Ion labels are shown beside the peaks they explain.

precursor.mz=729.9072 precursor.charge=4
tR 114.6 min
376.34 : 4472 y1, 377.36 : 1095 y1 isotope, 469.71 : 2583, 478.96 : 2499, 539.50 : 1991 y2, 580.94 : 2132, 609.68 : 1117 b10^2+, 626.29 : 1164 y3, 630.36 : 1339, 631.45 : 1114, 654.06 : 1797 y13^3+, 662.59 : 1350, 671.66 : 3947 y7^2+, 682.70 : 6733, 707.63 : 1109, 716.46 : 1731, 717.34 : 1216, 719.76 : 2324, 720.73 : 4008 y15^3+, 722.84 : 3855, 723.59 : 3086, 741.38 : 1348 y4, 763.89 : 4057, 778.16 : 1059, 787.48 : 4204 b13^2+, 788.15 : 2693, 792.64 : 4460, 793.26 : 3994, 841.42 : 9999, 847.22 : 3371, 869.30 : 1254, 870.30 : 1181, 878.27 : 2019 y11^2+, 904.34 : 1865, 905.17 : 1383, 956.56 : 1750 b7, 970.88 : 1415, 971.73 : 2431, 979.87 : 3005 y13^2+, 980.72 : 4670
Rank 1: [+229.1629]-LTVVNTVGFGDQINK[+229.1629]EDSYK[+229.1629] selected as M+2 (85%); or none of these (15%)
Modified residues: a TMT 6/10/11-plex tag on the N-terminus, a TMT 6/10/11-plex tag on K15 and a TMT 6/10/11-plex tag on K20 | Elemental formula: C122[13C]12H215N28[15N]3O40 | Theoretical neutral mass: 2913.6056 Da | Share of listed intensity explained: 30% | Backbone bonds with an ion: 9 of 19 | Organism: Sparus aurata | Neutral mass: 2915.600 Da (M+2 peak) | Stretches of unproven order: L1-N5, T6-V7, G8-F9, D11-I13, N14-E16

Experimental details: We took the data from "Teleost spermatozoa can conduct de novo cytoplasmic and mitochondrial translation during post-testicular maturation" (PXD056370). Sample from Sparus aurata. Peptides were produced with trypsin as the protease. The fragmentation method was CID. Low-resolution MS/MS; allow 0.5 m/z on fragment masses.